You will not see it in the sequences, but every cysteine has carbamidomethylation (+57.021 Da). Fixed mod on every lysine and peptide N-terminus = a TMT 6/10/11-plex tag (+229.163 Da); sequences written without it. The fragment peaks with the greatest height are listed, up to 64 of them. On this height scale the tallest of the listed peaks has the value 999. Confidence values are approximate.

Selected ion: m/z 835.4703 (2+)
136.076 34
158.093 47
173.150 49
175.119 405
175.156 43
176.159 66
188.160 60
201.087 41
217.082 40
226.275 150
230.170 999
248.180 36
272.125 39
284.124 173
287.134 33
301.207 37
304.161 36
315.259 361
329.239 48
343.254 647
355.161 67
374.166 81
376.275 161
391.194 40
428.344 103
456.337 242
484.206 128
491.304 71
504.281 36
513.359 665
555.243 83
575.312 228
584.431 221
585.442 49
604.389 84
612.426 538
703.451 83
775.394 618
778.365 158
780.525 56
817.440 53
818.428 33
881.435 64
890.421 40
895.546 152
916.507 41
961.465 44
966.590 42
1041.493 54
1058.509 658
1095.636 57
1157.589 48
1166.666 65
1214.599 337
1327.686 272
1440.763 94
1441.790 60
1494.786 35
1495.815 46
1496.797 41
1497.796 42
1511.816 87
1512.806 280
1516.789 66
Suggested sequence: LIGVPADAEALSER - 99%
Elemental formula: C70[13C]4H125N18[15N]O24
Monoisotopic mass: 1668.9249 Da
Mass error: +0.7 ppm
Matched intensity: 79%
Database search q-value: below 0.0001
Taxon: Homo sapiens
Observed mass: 1668.926 Da
Fragment assignments: 175.119 y1, 304.161 y2, 391.194 y3, 504.281 y4, 575.312 y5, 775.394 y7, 890.421 y8, 961.465 y9, 1058.509 y10, 1157.589 y11, 1214.599 y12, 1327.686 y13, 343.254 b1, 456.337 b2, 513.359 b3, 612.426 b4, 780.525 b6, 895.546 b7, 966.590 b8, 1095.636 b9, 1166.666 b10, 1495.815 b13, 158.093 y1-17, 287.134 y2-17, 374.166 y3-17, 1041.493 y10-17, 315.259 a1, 428.344 a2, 584.431 a4, 201.087 AE internal, 217.082 SE internal, 272.125 AEA internal, 284.124 PAD internal, 355.161 PADA internal, 484.206 PADAE internal, 555.243 PADAEA internal, 230.170 cleaved tag

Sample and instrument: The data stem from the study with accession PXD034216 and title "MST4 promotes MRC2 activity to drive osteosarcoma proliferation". The sample material stems from Homo sapiens. The sample: strain: SaOS-2; material: osteosarcoma cells; tmt mix: MST4 overexpression and empty vector control, three replicates each. Protein cleavage by trypsin. Instrument used: Orbitrap Fusion. Fragmentation used: HCD.